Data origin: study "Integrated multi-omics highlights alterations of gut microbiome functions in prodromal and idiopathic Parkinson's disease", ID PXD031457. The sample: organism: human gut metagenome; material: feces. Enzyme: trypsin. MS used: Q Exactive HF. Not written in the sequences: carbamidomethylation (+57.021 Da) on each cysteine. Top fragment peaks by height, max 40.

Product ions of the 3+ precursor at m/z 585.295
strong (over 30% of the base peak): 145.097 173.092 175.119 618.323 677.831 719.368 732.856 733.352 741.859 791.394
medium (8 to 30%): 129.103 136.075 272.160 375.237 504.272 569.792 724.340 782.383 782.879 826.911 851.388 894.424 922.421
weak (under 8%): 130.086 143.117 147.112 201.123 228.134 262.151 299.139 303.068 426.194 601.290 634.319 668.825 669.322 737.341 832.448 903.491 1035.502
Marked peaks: a2 (145.097); b2 (173.092); y1 (175.119); LS internal (201.123); VQ internal (228.134); y2 (262.151); b3 (272.160); y3 (375.237); y4 (504.272); y5-NH3 (601.290); y5 (618.323); y11++ (634.319); y12-H2O++ (668.825); y12-NH3++ (669.322); y12++ (677.831); y6 (719.368); y13-H2O++ (732.856); y13-NH3++ (733.352); b7 (737.341); y13++ (741.859); y14-H2O++ (782.383); y14-NH3++ (782.879); y14++ (791.394); y15++ (826.911); y7 (832.448); b8 (851.388); a9 (894.424); y8 (903.491); b9 (922.421); b10 (1035.502)
Best match: TAVQSEVNALTNELSR with a sodium ion in place of a proton (+21.982 Da) (unlocalised) [90%]
Precursor neutral mass: 1752.863 Da